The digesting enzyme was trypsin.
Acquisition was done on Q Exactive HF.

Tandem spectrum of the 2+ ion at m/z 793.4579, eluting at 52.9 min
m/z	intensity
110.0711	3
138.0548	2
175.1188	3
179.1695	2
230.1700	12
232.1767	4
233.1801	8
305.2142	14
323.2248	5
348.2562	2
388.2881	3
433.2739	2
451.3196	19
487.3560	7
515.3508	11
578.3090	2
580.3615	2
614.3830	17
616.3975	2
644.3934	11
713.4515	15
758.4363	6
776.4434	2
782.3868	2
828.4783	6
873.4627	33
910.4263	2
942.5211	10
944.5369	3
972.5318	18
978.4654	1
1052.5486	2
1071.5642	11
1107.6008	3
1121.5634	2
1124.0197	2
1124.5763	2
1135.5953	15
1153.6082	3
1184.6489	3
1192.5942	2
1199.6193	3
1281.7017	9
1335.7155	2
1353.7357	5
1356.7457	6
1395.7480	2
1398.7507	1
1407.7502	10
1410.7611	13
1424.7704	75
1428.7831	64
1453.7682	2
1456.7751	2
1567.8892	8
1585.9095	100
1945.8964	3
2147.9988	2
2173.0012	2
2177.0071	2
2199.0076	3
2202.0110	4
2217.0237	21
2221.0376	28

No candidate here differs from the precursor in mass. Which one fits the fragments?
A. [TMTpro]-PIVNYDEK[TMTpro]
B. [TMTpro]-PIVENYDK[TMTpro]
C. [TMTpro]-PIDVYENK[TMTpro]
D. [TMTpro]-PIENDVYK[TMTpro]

Answer: D
b and y ions that find a matching peak: 6 for A, 5 for B, 5 for C and 13 for D.

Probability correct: 0.99
Interpreted peaks:
y1+: 451.3196
y2+: 614.3830
y3+: 713.4515
y4+: 828.4783
y5+: 942.5211
y6+: 1071.5642
y7+: 1184.6489
b2+: 515.3508
b3+: 644.3934
b4+: 758.4363
b5+: 873.4627
b6+: 972.5318
b7+: 1135.5953
a2+: 487.3560
a3+: 616.3975
a6+: 944.5369
a7+: 1107.6008
precursor+: 1585.9095
whole tag: 305.2142